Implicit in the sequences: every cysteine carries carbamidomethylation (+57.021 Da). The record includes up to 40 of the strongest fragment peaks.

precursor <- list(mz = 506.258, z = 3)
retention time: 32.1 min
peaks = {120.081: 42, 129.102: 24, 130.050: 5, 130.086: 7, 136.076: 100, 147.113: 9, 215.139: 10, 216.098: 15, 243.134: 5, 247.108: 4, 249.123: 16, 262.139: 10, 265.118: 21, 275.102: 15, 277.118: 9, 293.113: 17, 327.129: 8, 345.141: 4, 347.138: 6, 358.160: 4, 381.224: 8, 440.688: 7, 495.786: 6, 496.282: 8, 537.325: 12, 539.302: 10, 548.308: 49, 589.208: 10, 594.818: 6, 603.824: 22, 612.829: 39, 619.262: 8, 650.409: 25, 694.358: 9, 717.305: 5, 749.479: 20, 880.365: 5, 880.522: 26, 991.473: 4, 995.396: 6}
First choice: (+42.01)-SYESQMVIRPHK
Conf.: very strong
Close rivals: none
PTMs: acetylation on the N-terminus
Molecular formula: C66H105N19O20S
Cleavages seen: 9 of 11
Source protein: StAR-related lipid transfer protein 7, mitochondrial (STARD7, Q9NQZ5)
Protein positions: 266-277
Precursor neutral mass: 1515.752 Da
Fragment matches: 136.08 (immonium Y) | 548.31 (y9 2+) | 612.83 (y10 2+) | 880.52 (y7) | 650.41 (y5) | 129.10 (y1-H2O) | 603.82 (y10-H2O 2+) | 265.12 (a2) | 749.48 (y6) | 293.11 (b2) | 216.10 (SQ internal) | 275.10 (b2-H2O) | 537.33 (y4) | 539.30 (y9-H2O 2+) | 694.36 (y11 2+) | 147.11 (y1) | 496.28 (y8-NH3 2+) | 381.22 (y3) | 327.13 (ESQ-H2O internal) | 130.09 (y1-NH3) | 347.14 (SQM internal) | 130.05 (b1) | 345.14 (ESQ internal)

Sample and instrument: Species: Homo sapiens. The digestion used trypsin. Spectra were acquired by HCD fragmentation.